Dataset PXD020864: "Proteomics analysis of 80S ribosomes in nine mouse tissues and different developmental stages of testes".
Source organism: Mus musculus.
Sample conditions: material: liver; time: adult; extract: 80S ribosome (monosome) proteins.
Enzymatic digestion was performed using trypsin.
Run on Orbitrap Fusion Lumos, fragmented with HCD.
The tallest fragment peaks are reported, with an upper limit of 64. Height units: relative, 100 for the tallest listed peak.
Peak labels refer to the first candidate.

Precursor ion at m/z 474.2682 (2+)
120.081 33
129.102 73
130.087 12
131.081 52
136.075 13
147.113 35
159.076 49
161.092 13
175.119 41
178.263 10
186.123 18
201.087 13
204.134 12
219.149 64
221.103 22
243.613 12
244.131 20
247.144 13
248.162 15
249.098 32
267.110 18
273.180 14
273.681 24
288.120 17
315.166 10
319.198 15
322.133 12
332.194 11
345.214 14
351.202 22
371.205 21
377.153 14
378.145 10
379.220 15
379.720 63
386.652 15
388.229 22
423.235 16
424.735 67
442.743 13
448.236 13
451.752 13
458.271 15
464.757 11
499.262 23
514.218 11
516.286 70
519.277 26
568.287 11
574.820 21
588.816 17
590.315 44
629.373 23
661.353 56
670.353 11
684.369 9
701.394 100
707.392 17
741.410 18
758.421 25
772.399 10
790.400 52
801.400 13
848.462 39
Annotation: 120.08 imm. F, 129.10 y1-H2O+, 130.09 y1-NH3+, 147.11 y1+, 219.15 a2+, 247.14 b2+, 248.16 y2+, 345.21 y3+, 351.20 y7++, 424.74 y8++, 684.37 y7-NH3+, 701.39 y7+, 848.46 y8+
Proposed peptides: {"VFGKGNPTK": "near certain, 99%"}
Formula: C43H70N12O12; Explained intensity: 31%; Cleavages seen: 5 of 8; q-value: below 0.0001; From protein: Carbamoyl-phosphate synthase [ammonia], mitochondrial (Cps1, Q8C196); Position in protein: 211-219; Taxon: Mus musculus; Precursor neutral mass: 946.522 Da; Order not fixed by the main ion series: G3-N6
Probable co-eluting peptide: LHVKEHQHEEIQNVR/4 at m/z 474.75, with 175.12 y1+, 388.23 y3+, 516.29 y4+, 629.37 y5+, 758.42 y6+